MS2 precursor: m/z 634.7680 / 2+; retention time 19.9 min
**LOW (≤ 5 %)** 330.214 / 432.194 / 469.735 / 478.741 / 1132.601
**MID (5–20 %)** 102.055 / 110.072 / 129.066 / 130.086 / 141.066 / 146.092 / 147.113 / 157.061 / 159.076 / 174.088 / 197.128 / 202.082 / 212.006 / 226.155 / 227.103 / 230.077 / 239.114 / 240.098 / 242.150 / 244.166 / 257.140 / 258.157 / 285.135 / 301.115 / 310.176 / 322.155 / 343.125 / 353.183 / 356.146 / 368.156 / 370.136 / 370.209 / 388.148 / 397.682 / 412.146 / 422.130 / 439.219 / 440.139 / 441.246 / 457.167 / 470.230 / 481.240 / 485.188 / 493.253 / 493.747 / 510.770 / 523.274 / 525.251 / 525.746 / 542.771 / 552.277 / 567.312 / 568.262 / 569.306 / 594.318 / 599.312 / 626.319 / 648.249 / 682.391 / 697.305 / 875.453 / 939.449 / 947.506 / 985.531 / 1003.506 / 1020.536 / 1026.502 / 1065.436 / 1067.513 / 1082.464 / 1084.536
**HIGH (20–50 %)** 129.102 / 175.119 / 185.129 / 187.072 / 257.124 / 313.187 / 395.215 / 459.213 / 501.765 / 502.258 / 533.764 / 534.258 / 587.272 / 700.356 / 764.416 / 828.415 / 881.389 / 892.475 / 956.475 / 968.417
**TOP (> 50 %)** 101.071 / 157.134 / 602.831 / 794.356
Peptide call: ADNSSPEEEYK
Probability: 0.99
Also possible: -
PTMs: none | Elemental formula: C52H77N13O24 | Theoretical neutral mass: 1267.5204 Da | Error: +0.8 ppm | Share of listed intensity explained: 25% | Taxon: Mus musculus
Peak annotations:
immonium E	102.055
y1-18	129.102
y1-17	130.086
y1	147.113
a2	159.076
b2	187.072
b3	301.115
y2	310.176
PEE internal	356.146
b4-18	370.136
b4	388.148
y6(2+)	397.682
y7-18(2+)	432.194
y3	439.219
b5-18	457.167
PEEE internal	485.188
y4	568.262
PEEEY internal	648.249
y5	697.305
y6	794.356
y7	881.389
y8	968.417
y9-17	1065.436
y9	1082.464
Probable co-eluting peptide: ALQQQLQHM[Oxidation]R, charge 2, m/z 634.83; its peaks: y1 175.119, b2 185.129, b3 313.187, y2 322.155, b4 441.246, y3 459.213, b5 569.306, y4 587.272, b6 682.391, y5 700.356, y6 828.415, b8 947.506, y7 956.475, y8 1084.536

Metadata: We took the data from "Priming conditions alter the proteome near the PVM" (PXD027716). Origin (species): Mus musculus. The sample: strain: T. gondii ME49 expressing GFP and luciferase; material: bone marrow-derived dendritic cells; treatment: Toxoplasma gondii infection; time: 2 h post-infection. Protease for the digest: trypsin. MS2 spectra: HCD, acquired on Q Exactive HF.